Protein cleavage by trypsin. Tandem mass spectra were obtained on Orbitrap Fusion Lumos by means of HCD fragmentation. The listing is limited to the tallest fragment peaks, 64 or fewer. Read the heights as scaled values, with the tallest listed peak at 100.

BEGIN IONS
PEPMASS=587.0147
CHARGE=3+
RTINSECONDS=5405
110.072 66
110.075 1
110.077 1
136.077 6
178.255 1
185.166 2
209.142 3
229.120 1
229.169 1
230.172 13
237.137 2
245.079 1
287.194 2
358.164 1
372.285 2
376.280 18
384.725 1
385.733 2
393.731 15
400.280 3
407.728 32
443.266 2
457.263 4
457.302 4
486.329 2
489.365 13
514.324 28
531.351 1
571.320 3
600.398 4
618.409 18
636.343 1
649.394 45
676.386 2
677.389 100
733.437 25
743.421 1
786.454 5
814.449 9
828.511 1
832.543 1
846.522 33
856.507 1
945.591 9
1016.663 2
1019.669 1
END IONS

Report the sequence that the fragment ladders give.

Precursor at m/z 587.0147 and 3+, hence neutral mass 1758.022 Da.

In the y series, reading runs from the C-terminus and begins at water plus a proton (19.018):
y1 376.280: +357.262 = K(+229.16)
y2 489.365: +113.085 = L/I
y3 618.409: +129.044 = E
y4 733.437: +115.028 = D
y5 846.522: +113.085 = L/I
y6 945.591: +99.069 = V
Delta (MH+ - last y): 813.44 = a stretch that the mass alone does not identify

b series read N-terminus first; origin at a proton (1.007):
b1 287.194: +286.187 = G with the terminal +229.16
b2 400.280: +113.086 = L/I
b3 457.302: +57.022 = G
b4 514.324: +57.022 = G
b5 677.389: +163.065 = Y
b6 814.449: +137.060 = H

The peptide in the match is (tmt)-GIGGYHVLDELK(tmt), at 1758.008 Da by calculation. The masses do not tell L from I, so that choice is not read from the ladders.

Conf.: 0.99
Ions assigned: imm H at 110.072 | imm Y at 136.077 | internal HV-CO at 209.142 | internal LD at 229.120 | tag ion at 230.172 | internal HV at 237.137 | internal DE at 245.079 | b1 at 287.194 | internal LDE at 358.164 | a2 at 372.285 | y1 at 376.280 | b2 at 400.280 | b6++ at 407.728 | b7++ at 457.263 | b3 at 457.302 | a4 at 486.329 | y2 at 489.365 | b4 at 514.324 | b9++ at 571.320 | y3-H2O at 600.398 | y3 at 618.409 | a5 at 649.394 | b5 at 677.389 | y4 at 733.437 | a6 at 786.454 | b6 at 814.449 | y5-H2O at 828.511 | y5 at 846.522 | y6 at 945.591